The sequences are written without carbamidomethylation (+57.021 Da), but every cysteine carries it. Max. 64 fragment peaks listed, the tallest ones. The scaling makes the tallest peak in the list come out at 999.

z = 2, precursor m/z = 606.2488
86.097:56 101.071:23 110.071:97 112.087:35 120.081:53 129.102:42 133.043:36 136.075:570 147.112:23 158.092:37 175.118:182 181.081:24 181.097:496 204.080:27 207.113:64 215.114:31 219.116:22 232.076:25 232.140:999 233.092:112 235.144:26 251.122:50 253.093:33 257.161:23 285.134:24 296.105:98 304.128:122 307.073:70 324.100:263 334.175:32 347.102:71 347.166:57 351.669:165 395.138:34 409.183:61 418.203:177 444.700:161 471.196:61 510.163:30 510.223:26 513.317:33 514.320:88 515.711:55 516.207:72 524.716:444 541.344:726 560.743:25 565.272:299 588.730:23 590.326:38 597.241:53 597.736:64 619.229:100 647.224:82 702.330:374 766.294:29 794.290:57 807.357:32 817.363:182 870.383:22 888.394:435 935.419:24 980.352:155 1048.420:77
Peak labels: y1 = 175.12, y2 = 232.14, y3 = 347.17, y4 = 418.20, y5 = 565.27, y6 = 702.33, y6^2+ = 351.67, y7 = 817.36, y7^2+ = 409.18, y8 = 888.39, y8^2+ = 444.70, y9 = 1048.42, y9^2+ = 524.72, b2 = 324.10, b3 = 395.14, b4 = 510.16, b5 = 647.22, b6 = 794.29, b8 = 980.35, y1-NH3 = 158.09, y2-NH3 = 215.11, y8-H2O = 870.38, y9-H2O^2+ = 515.71, y9-NH3^2+ = 516.21, a2 = 296.11, a5 = 619.23, a6 = 766.29, prec-H2O^2+ = 597.24, prec-NH3^2+ = 597.74, internal-CA-CO = 204.08, internal-FA = 219.12, internal-CA = 232.08, internal-DH = 253.09, internal-HF = 285.13, internal-CAD = 347.10, internal-ADHF = 471.20, imm H = 110.07, imm R-NH3 = 112.09, imm F = 120.08, imm C(cam) = 133.04, imm Y = 136.08
Possible sequences:
1. YCADHFADGR (secure)
Mass error: +0.4 ppm
Share of listed intensity explained: 73%
Cleavages seen: 9 of 9
Protein match: Neurogenic locus notch homolog protein 3 (NOTCH3, Q9UM47)
Taxon: Homo sapiens
Stretches of unproven order: none

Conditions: organism=Homo sapiens. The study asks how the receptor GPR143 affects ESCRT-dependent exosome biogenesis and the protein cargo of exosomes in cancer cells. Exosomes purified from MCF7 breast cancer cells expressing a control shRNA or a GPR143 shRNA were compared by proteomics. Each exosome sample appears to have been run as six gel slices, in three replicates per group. The sample: strain: MCF7; material: exosomes. Instrument used: Q Exactive.